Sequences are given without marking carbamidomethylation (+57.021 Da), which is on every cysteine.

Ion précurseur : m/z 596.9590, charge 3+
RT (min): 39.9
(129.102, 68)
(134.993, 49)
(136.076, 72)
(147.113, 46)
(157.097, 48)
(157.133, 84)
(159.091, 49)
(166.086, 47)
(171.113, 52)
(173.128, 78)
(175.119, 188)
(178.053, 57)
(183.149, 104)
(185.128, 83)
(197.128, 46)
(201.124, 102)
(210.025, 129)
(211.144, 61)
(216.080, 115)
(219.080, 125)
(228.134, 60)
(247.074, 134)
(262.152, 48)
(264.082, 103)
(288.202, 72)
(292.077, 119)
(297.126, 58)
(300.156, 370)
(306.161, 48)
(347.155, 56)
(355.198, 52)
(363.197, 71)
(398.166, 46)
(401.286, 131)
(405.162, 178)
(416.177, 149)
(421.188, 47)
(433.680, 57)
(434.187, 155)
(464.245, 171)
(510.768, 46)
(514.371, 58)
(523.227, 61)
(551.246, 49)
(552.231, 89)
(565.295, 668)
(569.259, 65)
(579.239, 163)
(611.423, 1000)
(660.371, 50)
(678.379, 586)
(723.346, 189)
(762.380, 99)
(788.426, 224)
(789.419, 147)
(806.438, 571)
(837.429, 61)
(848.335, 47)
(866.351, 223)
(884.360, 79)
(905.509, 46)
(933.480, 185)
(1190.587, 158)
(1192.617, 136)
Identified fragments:
173.128: internal-TV-CO
175.119: y1
201.124: internal-TV
228.134: internal-VQ
262.152: y2
264.082: a2
292.077: b2
363.197: y3
405.162: b3
464.245: y4
552.231: b4
565.295: y5
660.371: y6-H2O
678.379: y6
788.426: y7-H2O
789.419: y7-NH3
806.438: y7
866.351: b8-H2O
884.360: b8
905.509: y8
Proposed sequence: CMLFSSGTVQLTTTSR
Confidence: high, 99%
Close rivals: none
Modifications: only the fixed ones
Calculated mass: 1787.8546 Da
Precursor error: +0.3 ppm
Matched intensity: 44%
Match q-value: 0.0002
Precursor neutral mass: 1787.855 Da

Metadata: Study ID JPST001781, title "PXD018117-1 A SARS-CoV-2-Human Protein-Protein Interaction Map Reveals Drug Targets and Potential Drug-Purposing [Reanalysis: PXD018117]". Affinity-purification mass spectrometry was used to map physical interactions between 26 SARS-CoV-2 proteins, used as baits, and human host proteins in cultured human cells, to find druggable host factors. Protein digestion was performed with trypsin. Instrument for these spectra: Q Exactive Plus.